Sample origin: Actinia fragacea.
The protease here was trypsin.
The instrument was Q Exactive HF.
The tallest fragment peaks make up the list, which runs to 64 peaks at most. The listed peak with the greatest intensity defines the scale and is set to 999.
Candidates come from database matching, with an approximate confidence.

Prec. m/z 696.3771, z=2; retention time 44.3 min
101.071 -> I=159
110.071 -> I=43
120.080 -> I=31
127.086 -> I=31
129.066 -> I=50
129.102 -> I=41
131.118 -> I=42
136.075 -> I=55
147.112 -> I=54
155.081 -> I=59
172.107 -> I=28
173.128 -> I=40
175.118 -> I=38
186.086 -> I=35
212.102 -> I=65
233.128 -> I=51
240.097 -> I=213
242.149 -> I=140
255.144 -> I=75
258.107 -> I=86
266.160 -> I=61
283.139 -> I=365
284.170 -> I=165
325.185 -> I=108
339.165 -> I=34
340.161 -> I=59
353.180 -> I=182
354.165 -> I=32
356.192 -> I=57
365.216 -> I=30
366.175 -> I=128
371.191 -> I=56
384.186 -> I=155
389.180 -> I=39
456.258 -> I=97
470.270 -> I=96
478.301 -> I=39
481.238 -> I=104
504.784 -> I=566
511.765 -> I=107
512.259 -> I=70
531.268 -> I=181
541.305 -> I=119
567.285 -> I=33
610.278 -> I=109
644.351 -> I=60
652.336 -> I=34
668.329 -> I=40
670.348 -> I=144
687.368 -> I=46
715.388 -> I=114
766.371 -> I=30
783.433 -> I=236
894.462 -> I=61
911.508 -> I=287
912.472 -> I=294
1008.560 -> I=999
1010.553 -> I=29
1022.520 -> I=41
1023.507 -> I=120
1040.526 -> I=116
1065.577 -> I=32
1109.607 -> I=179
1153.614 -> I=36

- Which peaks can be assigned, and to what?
  imm. Q (101.071), a2 (127.086), b2 (155.081), y1 (175.118), int GQ (186.086), a3 (255.144), b3 (283.139), a4 (356.192), int PPVA (365.216), b4-H2O (366.175), b4 (384.186), y9++ (456.258), int PPVAL (478.301), b5 (481.238), y10++ (504.784), y5 (531.268), y6 (644.351), precursor-H2O++ (687.368), y7 (715.388), y9 (911.508), y10 (1008.560), y11 (1109.607)

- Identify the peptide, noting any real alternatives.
  PGQTPPVALPGMAR
Chance of being right: 0.99
Lower-ranked matches: none in contention